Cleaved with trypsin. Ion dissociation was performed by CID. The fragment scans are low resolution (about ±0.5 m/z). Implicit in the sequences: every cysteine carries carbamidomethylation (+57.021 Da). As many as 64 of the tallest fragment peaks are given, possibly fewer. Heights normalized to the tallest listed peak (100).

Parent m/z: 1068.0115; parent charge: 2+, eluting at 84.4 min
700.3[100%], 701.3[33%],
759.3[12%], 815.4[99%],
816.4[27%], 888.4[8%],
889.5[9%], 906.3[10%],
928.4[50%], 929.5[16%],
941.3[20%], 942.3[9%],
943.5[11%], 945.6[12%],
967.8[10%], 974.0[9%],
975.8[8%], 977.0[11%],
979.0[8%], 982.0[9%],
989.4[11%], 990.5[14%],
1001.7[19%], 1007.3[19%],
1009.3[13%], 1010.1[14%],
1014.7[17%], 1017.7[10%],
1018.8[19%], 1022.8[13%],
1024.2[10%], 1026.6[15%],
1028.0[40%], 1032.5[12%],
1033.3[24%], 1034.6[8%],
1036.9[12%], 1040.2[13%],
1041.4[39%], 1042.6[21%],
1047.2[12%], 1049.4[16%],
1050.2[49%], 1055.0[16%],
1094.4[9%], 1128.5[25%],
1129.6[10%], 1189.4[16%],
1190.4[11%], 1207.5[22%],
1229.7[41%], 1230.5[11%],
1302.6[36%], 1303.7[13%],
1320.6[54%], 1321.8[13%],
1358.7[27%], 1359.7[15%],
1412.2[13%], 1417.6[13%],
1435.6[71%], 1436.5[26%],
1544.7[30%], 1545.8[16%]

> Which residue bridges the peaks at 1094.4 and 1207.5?
The match is leucine or isoleucine (L/I): gap 113.1, residue mass 113.1.

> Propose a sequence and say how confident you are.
{"GMTGMLWETSLLDPEEGIR": "firm"}

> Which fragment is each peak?
* 700.3 = y6
* 815.4 = y7
* 928.4 = y8
* 1041.4 = y9
* 1128.5 = y10
* 1229.7 = y11
* 1358.7 = y12
* 1544.7 = y13
* 974.0 = y17++
* 906.3 = b8
* 1007.3 = b9
* 1094.4 = b10
* 1207.5 = b11
* 1320.6 = b12
* 1435.6 = b13
* 759.3 = b7-H2O
* 888.4 = b8-H2O
* 989.4 = b9-H2O
* 1189.4 = b11-H2O
* 1302.6 = b12-H2O
* 1417.6 = b13-H2O
* 701.3 = y6 isotope
* 816.4 = y7 isotope
* 929.5 = y8 isotope
* 1042.6 = y9 isotope
* 1129.6 = y10 isotope
* 1190.4 = b11-H2O isotope
* 1303.7 = b12-H2O isotope
* 1359.7 = y12 isotope
* 1436.5 = b13 isotope
* 1545.8 = y13 isotope

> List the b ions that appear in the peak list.
b8, b9, b10, b11, b12 and b13.

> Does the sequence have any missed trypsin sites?
There are none.

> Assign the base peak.
The ion observed at m/z 700.3 is y6. It represents the last 6 residues (PEEGIR), charge 1+.

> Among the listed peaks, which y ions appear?
y6, y7, y8, y9, y10, y11, y12, y13 and y17.